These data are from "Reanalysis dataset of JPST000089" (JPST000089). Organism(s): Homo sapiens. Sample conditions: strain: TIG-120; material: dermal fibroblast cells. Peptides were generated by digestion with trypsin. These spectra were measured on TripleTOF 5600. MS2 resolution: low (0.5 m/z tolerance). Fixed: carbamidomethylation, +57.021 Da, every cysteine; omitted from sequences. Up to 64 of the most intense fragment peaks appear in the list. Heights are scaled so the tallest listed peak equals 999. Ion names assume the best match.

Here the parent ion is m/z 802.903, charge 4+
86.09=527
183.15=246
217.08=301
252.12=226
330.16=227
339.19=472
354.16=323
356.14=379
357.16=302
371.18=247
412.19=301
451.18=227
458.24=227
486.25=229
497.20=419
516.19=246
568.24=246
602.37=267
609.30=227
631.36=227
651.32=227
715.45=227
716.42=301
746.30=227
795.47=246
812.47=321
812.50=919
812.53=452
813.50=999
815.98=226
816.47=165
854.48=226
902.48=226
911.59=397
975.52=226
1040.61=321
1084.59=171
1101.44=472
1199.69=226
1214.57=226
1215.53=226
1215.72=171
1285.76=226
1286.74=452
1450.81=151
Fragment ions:
y4: 602.37
y5: 715.45
y6: 812.50
y7: 911.59
y8: 1040.61
y11: 1285.76
b5: 458.24
b8: 746.30
b11: 1101.44
b12: 1214.57
y6-NH3: 795.47
b6-H2O: 497.20
b7-H2O: 568.24
imm L/I: 86.09
Sequence: EGEAAGACPEEIFSALQYSGTEVPLQWLR
Certainty: fairly confident, 90%
Runners-up: nothing close
Modifications: only the fixed ones; Calculated monoisotopic mass: 3207.5183 Da; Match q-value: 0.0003; Source protein: E3 ubiquitin-protein ligase RNF31 (RNF31, Q96EP0); Organism: Homo sapiens; Observed mass: 3207.583 Da; Order not fixed by the main ion series: E1-A5, G6-C8, P9-E11, F13-Y18, S19-T21, Q26-R29